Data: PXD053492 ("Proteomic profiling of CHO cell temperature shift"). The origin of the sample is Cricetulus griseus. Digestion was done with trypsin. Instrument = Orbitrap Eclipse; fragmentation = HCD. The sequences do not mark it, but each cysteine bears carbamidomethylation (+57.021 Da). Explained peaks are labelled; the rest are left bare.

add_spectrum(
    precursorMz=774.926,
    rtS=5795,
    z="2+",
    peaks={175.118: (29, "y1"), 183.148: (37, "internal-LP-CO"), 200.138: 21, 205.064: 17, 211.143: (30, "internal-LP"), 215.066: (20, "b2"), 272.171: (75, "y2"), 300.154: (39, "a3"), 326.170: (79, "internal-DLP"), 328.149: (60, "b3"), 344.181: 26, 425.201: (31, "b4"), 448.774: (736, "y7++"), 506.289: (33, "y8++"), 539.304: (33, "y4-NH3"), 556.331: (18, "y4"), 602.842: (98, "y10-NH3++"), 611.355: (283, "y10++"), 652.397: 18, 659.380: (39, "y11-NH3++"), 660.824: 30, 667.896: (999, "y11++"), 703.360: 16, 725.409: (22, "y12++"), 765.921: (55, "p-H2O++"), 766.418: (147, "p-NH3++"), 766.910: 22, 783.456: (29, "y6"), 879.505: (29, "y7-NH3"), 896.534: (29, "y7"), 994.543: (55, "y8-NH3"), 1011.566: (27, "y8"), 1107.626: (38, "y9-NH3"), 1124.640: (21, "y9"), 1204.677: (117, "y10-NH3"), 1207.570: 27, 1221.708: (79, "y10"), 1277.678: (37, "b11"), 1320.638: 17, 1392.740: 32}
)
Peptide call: [+42.0106]-GDLPLDINIQRPR 99%
Modified residues: acetylation on the N-terminus
Molecular formula: C67H113N21O21
Intensity explained: 94%
Backbone bonds with an ion: 10 of 12
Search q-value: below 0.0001
From protein: Sidoreflexin (Sfxn3, G3IDB0)
Protein positions: 2-14
Taxon: Cricetulus griseus